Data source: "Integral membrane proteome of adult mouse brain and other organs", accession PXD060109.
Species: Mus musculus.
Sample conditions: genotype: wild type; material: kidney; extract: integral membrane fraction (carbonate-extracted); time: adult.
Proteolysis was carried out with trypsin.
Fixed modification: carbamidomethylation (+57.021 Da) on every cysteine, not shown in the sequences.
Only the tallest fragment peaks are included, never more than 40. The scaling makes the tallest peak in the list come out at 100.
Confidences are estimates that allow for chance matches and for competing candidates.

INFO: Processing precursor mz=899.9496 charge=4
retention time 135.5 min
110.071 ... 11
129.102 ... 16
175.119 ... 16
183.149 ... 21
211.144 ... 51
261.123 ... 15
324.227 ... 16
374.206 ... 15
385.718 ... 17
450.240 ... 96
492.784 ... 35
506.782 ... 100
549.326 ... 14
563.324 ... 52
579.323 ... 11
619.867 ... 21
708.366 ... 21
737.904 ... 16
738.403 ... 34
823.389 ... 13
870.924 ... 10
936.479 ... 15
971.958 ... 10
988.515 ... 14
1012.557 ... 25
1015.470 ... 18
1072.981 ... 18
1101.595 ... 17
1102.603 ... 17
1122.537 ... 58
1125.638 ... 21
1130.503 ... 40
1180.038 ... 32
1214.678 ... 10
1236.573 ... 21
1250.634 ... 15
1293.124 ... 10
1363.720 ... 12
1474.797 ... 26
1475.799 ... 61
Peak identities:
* 175.119 = y1 +R
* 579.323 = y4 +YIQ
* 708.366 = y5 +E
* 823.389 = y6 +D
* 936.479 = y7 +L
* 1122.537 = y9 +GE
* 1250.634 = y10 +K
* 1363.720 = y11 +L
* 870.924 = y14^2 +FDD
* 971.958 = y16^2 +SD
* 1015.470 = y17^2 +S
* 1072.981 = y18^2 +D
* 1130.503 = y19^2 +D
* 1180.038 = y20^2 +V
* 1236.573 = y21^2 +L
* 1293.124 = y22^2 +I
* 385.718 = b7^2
* 450.240 = b8^2 +E
* 1012.557 = b9 +I
* 506.782 = b9^2
* 1125.638 = b10 +I
* 563.324 = b10^2
* 619.867 = b11^2 +L
* 110.071 = H immonium
Best candidate: TPAHLLHEIILVDDSSDFDDLKGELDEYIQR (confidence 0.99)
Mods: none
Error: +0.3 ppm
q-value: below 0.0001
Source protein: Polypeptide N-acetylgalactosaminyltransferase 11 (Galnt11, Q921L8)
Location: 178-208
Precursor neutral mass: 3595.769 Da